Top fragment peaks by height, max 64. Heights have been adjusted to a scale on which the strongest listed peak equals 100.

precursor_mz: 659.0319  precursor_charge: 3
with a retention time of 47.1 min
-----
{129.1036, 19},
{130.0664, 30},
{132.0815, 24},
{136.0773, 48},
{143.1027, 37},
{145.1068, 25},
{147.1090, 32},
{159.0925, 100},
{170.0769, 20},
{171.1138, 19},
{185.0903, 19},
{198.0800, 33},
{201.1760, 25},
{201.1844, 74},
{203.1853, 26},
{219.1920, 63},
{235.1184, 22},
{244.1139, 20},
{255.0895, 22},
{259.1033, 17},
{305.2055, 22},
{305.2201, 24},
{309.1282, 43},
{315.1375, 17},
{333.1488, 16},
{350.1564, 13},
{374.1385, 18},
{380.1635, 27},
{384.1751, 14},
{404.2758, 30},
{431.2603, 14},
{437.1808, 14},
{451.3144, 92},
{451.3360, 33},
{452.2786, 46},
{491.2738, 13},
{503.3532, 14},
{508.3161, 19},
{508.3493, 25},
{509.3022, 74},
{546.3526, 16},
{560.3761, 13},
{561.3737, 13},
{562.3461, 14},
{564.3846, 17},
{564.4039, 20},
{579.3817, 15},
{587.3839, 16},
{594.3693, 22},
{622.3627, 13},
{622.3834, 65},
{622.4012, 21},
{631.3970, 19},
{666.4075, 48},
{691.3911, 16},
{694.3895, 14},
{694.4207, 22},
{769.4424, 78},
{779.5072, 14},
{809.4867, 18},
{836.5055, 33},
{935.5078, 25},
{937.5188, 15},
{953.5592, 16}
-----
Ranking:
1. [iTRAQ8plex]-FGIFPSWGLSQK[iTRAQ8plex] (almost certain)
Error: -22.7 ppm; Share of listed intensity explained: 33%; Bonds covered: 9 of 11; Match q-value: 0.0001; Protein: Enoyl-CoA hydratase (Ahy_A01g001081, A0A445AWI9); Location: 138-149; Organism: Arachis hypogaea
Fragment annotation: 159.09: immonium W, 451.31: y_1, 452.28: b_1, 509.30: b_2, 562.35: y_2-17, 579.38: y_2, 622.38: b_3, 666.41: y_3, 769.44: b_4, 779.51: y_4, 836.51: y_5, 935.51: b_6-18

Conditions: Source organism: Arachis hypogaea. Proteolysis was carried out with trypsin. MS/MS acquired on TripleTOF 5600.